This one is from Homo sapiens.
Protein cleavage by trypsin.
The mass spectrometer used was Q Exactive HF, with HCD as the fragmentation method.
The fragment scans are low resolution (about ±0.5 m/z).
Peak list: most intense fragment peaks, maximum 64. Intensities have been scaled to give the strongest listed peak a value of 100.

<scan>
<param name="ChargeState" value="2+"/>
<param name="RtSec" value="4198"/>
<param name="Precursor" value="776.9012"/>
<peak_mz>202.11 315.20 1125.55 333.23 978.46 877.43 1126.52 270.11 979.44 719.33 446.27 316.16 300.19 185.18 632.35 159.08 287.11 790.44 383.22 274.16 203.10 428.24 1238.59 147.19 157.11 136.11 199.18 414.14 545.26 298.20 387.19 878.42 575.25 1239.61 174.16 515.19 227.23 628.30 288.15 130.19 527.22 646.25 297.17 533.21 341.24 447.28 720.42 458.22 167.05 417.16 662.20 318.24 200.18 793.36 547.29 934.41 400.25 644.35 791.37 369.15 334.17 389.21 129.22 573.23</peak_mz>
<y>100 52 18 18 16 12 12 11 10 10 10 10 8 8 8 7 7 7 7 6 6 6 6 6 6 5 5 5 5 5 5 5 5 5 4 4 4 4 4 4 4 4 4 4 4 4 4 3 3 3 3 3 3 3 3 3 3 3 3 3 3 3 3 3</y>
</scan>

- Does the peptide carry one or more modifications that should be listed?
  No, none.

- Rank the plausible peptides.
  #1 SNLLFTSASGELWK - 0.99

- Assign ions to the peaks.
  y1 = 147.19, imm. W = 159.08, a2 = 174.16, b2-NH3 = 185.18, b2 = 202.11, a3 = 287.11, b3-H2O = 297.17, b3-NH3 = 298.20, b3 = 315.20, y2 = 333.23, a4 = 400.25, y3 = 446.27, y3 M+1 = 447.28, a5 = 547.29, y5 = 632.35, y6 = 719.33, y6 M+1 = 720.42, y7 = 790.44, y7 M+1 = 791.37, y8 = 877.43, y8 M+1 = 878.42, y9 or b10 = 978.46, y10 = 1125.55, y10 M+1 = 1126.52, y11 = 1238.59, y11 M+1 = 1239.61

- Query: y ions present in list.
  y1, y2, y3, y5, y6, y7, y8, y10 and y11.

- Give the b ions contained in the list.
  b2 and b3.